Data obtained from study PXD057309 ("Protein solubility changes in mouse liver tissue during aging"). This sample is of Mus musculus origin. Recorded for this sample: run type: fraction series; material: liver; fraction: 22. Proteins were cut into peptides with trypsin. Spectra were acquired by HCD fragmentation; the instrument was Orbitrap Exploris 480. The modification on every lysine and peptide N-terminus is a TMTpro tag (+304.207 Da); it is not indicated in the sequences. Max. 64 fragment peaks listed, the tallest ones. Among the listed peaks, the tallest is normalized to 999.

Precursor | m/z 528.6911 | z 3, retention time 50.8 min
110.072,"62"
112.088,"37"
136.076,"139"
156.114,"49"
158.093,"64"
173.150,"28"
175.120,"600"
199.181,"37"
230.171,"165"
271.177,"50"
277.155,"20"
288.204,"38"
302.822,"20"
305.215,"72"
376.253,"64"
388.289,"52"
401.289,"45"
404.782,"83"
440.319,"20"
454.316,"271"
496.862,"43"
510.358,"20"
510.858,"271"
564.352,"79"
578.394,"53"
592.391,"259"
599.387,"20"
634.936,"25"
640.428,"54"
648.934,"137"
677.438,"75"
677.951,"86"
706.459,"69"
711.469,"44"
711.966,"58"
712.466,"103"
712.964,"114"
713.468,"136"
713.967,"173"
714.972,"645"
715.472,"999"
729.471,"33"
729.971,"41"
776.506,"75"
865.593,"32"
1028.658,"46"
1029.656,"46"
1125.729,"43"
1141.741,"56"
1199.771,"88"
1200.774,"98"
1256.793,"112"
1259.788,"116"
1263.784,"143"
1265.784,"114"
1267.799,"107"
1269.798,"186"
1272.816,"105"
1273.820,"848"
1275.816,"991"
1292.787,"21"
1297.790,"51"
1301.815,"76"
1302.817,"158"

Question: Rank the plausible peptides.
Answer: AKVIYLIR
Est. probability: 99%

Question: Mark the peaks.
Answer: {"y1": 175.120, "y2": 288.204, "y3": 401.289, "y4": 564.352, "y5": 677.438, "y6": 776.506, "b1": 376.253, "b2++": 404.782, "b3++": 454.316, "b4++": 510.858, "b5++": 592.391, "b6++": 648.934, "y1-NH3": 158.093, "y2-NH3": 271.177, "imm(R-NH3)": 112.088, "imm(Y)": 136.076, "intact tag": 305.215}

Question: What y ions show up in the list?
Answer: y1, y2, y3, y4, y5 and y6.

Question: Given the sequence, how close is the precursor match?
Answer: Taking 528.6879 as the calculated m/z, the error equals +6.0 ppm.